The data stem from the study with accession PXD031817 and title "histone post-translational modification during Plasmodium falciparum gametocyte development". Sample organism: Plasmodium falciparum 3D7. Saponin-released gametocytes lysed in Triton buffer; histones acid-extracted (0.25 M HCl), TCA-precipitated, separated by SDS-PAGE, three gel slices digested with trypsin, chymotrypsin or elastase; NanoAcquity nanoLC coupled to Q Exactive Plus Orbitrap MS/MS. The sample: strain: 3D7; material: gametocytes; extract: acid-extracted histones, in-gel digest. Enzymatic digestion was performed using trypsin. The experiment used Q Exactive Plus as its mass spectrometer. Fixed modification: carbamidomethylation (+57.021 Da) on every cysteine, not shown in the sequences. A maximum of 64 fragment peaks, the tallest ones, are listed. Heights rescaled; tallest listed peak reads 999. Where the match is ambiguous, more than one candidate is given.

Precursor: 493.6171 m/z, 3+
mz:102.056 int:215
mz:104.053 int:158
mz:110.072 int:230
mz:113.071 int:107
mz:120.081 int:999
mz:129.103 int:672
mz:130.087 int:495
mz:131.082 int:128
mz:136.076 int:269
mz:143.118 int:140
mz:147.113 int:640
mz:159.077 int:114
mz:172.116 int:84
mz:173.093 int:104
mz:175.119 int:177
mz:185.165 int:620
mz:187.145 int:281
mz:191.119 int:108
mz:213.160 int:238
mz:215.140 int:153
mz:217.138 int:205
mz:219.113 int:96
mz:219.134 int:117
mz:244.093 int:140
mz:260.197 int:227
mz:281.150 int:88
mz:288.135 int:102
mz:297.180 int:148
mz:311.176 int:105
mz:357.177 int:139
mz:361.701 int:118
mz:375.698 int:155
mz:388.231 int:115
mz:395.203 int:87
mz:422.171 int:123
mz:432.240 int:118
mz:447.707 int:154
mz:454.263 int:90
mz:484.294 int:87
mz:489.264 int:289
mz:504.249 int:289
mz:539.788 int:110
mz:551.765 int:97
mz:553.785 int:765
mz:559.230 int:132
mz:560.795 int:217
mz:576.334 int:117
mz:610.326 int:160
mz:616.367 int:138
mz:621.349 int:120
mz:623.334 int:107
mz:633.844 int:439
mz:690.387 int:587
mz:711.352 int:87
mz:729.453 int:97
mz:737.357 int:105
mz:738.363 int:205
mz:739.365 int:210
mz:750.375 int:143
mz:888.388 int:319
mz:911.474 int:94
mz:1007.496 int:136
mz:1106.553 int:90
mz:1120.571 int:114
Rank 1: VLDRHELNELIK
Confidence: 0.99
Alternatives: none close
Formula: C65H111N19O20; Precursor error: +2.8 ppm; Intensity explained: 53%; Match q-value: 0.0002; Protein's organism: Plasmodium falciparum; Precursor neutral mass: 1477.829 Da; Order taken from the database: none
Identified fragments: 102.06 (imm E); 110.07 (imm H); 129.10 (y1-H2O); 130.09 (y1-NH3); 147.11 (y1); 185.17 (a2); 187.15 (y3++); 213.16 (b2); 244.09 (internal-NE); 260.20 (y2); 311.18 (b5++); 357.18 (internal-ELN); 375.70 (b6++); 432.24 (b7++); 484.29 (b4); 489.26 (b8++); 553.79 (b9++); 576.33 (y9++); 610.33 (b10++); 616.37 (y5); 621.35 (b5); 633.84 (y10++); 690.39 (y11++); 729.45 (y6); 1106.55 (b9)